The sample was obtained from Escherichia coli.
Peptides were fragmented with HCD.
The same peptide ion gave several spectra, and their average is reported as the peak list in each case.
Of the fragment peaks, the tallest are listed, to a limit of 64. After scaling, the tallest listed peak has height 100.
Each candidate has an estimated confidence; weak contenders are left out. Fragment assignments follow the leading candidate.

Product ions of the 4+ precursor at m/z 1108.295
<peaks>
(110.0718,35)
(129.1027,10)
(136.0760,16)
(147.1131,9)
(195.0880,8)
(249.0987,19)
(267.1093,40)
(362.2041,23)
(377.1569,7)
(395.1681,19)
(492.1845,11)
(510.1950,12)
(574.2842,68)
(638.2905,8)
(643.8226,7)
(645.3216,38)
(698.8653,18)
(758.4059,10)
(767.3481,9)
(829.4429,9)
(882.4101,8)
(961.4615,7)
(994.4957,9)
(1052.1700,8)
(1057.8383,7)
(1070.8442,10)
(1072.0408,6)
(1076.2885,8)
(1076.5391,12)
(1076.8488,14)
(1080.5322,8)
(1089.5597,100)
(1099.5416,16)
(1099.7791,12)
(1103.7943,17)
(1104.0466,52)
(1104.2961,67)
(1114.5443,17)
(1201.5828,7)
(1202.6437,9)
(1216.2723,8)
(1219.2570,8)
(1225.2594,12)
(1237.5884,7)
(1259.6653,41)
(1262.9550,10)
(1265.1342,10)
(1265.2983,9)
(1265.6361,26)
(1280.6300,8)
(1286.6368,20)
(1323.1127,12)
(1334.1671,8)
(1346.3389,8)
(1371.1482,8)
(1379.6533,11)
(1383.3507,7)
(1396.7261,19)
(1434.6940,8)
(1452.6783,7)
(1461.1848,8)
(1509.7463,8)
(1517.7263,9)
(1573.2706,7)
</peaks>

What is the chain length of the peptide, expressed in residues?
40 residues long.

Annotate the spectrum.
y1 (147.1131), y3 (362.2041), y5 (574.2842), y6 (645.3216), y7 (758.4059), y8 (829.4429), y10 (1089.5597), y11 (1202.6437), y12 (1259.6653), y13 (1396.7261), y13^2+ (698.8653), y20^2+ (1072.0408), y24^2+ (1265.1342), y27^2+ (1434.6940), y28^3+ (994.4957), b2 (267.1093), b3 (395.1681), b4 (510.1950), b5 (638.2905), b11 (1286.6368), b11^2+ (643.8226), b22^2+ (1237.5884), b24^2+ (1323.1127), b24^3+ (882.4101), b25^2+ (1379.6533), b26^2+ (1461.1848), b27^2+ (1517.7263), b28^3+ (1057.8383), b29^3+ (1076.8488), b30^3+ (1114.5443), y1-H2O (129.1027), b2-H2O (249.0987), b3-H2O (377.1569), b4-H2O (492.1845), b6-H2O (767.3481), b25-NH3^2+ (1371.1482), b26-NH3^2+ (1452.6783), precursor-H2O^4+ (1103.7943), precursor-NH3^4+ (1104.0466), int(HG) (195.0880), imm. H (110.0718), imm. Y (136.0760), precursor-NH3^4+ isotope (1104.2961), y24^2+ isotope (1265.6361)

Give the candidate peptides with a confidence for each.
EHQDKFTTSLVYLSDHGESLGENGIYLHGLPYAIAPDSQK
Chance of being right: 99%
Close rivals: nothing close

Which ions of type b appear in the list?
b2, b3, b4, b5, b11, b22, b24, b25, b26, b27, b28, b29 and b30.

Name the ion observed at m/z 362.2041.
The ion y3 accounts for m/z 362.2041: the last 3 residues (SQK), charge 1+.